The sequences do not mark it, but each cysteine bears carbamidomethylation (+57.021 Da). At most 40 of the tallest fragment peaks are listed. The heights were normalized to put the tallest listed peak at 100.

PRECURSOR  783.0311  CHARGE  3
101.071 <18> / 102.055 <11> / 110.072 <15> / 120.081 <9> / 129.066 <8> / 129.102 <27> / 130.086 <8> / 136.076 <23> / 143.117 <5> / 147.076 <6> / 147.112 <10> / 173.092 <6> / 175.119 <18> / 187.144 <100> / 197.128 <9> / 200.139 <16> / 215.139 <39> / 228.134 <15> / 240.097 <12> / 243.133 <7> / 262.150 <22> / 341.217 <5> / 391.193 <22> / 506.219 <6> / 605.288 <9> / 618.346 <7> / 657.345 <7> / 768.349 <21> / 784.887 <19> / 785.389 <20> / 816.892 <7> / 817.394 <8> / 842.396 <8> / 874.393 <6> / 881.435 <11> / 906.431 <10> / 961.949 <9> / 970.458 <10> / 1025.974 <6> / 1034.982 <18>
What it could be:
#1 TLEQQDGM[Oxidation]DRYLIYVDESR (0.99)
Elemental formula: C99H155N27O37S
Calculated mass: 2346.0798 Da
Precursor mass error: -3.5 ppm
Bonds covered: 11 of 18
Residues whose order the peaks leave open: T1-L2, E3-Q5, G7-D9, R10-L12
Annotation:
101.071 <18> = immonium Q / 102.055 <11> = immonium E / 110.072 <15> = unassigned / 120.081 <9> = unassigned / 129.066 <8> = unassigned / 129.102 <27> = unassigned / 130.086 <8> = unassigned / 136.076 <23> = immonium Y / 143.117 <5> = unassigned / 147.076 <6> = unassigned / 147.112 <10> = unassigned / 173.092 <6> = unassigned / 175.119 <18> = y1 / 187.144 <100> = a2 / 197.128 <9> = b2-H2O / 200.139 <16> = unassigned / 215.139 <39> = b2 / 228.134 <15> = unassigned / 240.097 <12> = unassigned / 243.133 <7> = internal-LE / 262.150 <22> = y2 / 341.217 <5> = unassigned / 391.193 <22> = y3 / 506.219 <6> = y4 / 605.288 <9> = y5 / 618.346 <7> = unassigned / 657.345 <7> = y10++ / 768.349 <21> = y6 / 784.887 <19> = y13-CH4SO++ / 785.389 <20> = y13-CH4SO++ 13C / 816.892 <7> = y13++ / 817.394 <8> = y13++ 13C / 842.396 <8> = y14-CH4SO++ / 874.393 <6> = y14++ / 881.435 <11> = y7 / 906.431 <10> = unassigned / 961.949 <9> = unassigned / 970.458 <10> = unassigned / 1025.974 <6> = unassigned / 1034.982 <18> = unassigned

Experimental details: The sample under study is from Homo sapiens. Sample conditions: material: peripheral blood mononuclear cells; treatment: untreated control; extract: cytoplasmic proteins; method: LC-MS/MS, Q Exactive. Fragmentation | HCD.